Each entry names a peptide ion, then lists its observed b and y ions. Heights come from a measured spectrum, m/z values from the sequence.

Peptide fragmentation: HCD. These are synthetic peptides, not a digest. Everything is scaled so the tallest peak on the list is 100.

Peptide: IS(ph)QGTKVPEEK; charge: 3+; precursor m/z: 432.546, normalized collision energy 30
147.113|25 [y1],
251.629|18 [y4++],
276.155|39 [y2],
281.090|2 [b2],
405.198|7 [y3],
444.245|11 [y8++],
502.251|100 [y4],
508.275|4 [y9++],
591.774|6 [y10++],
601.319|21 [y5],
729.414|7 [y6],
830.462|8 [y7],
887.483|8 [y8]

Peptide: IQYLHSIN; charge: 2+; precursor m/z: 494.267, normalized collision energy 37
133.061|98 [y1],
242.150|83 [b2],
246.145|10 [y2],
405.213|46 [b3],
470.236|100 [y4],
583.320|20 [y5],
742.388|12 [b6],
746.383|23 [y6]

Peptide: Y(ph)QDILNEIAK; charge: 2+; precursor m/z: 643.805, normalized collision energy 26
147.113|10 [y1],
218.150|16 [y2],
331.234|7 [y3],
372.096|63 [b2],
460.277|8 [y4],
487.122|32 [b3],
522.290|6 [y9++],
574.320|33 [y5],
600.207|16 [b4],
687.404|70 [y6],
713.291|5 [b5],
800.488|24 [y7],
915.515|100 [y8],
956.376|3 [b7],
1069.460|4 [b8],
1140.497|1 [b9]

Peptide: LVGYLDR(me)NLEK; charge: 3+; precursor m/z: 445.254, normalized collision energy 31
147.113|22 [y1],
213.160|12 [b2],
270.181|1 [b3],
276.155|7 [y2],
337.203|3 [y5++],
389.239|2 [y3],
394.717|6 [y6++],
451.259|13 [y7++],
503.282|2 [y4],
532.790|8 [y8++],
561.301|100 [y9++],
610.835|38 [y10++],
673.399|7 [y5],
788.426|18 [y6],
901.510|18 [y7],
945.515|4 [b8],
1064.573|2 [y8],
1121.595|4 [y9]

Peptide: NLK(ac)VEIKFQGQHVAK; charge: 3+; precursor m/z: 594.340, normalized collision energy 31
147.113|10 [y1],
218.150|13 [y2],
228.134|15 [b2],
317.218|9 [y3],
398.240|31 [b3],
454.277|3 [y4],
521.793|19 [y9++],
578.335|19 [y10++],
626.351|2 [b5],
639.357|19 [y6],
642.857|27 [y11++],
692.391|79 [y12++],
767.416|10 [y7],
777.444|100 [y13++],
782.436|12 [b13++],
833.986|10 [y14++],
914.484|31 [y8],
1042.579|14 [y9],
1155.663|4 [y10],
1284.706|8 [y11]